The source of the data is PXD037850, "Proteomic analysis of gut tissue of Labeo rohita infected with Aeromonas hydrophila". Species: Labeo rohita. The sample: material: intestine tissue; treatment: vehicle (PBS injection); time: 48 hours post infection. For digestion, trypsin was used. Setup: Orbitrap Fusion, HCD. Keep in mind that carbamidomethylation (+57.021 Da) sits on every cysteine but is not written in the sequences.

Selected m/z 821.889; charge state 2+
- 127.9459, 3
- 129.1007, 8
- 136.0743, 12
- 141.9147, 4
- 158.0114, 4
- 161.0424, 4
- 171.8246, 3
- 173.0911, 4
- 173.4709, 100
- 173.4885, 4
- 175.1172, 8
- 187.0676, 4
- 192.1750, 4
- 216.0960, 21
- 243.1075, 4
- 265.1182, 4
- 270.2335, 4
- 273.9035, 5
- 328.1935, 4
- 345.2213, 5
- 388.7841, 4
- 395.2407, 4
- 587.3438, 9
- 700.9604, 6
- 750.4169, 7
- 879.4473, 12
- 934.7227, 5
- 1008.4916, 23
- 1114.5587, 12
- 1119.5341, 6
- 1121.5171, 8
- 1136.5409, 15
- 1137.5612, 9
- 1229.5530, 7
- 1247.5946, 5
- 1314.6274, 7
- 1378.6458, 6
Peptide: YTNQQEEYELAVR - 99%
Elemental formula: C71H107N19O26
Calculated monoisotopic mass: 1641.7635 Da
Matched intensity: 33%
Bonds covered: 8 of 12
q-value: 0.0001
Protein: Desmoplakin-like protein (ROHU_019286, A0A498M167)
Residues: 378-390
Species: Labeo rohita
Precursor neutral mass: 1641.763 Da
Interpreted peaks: 136.07 immonium Y | 175.12 y1 | 265.12 b2 | 328.19 y3-NH3 | 345.22 y3 | 587.34 y5 | 750.42 y6 | 879.45 y7 | 1008.49 y8 | 1119.53 y9-NH3 | 1136.54 y9 | 1247.59 y10-NH3 | 1378.65 y11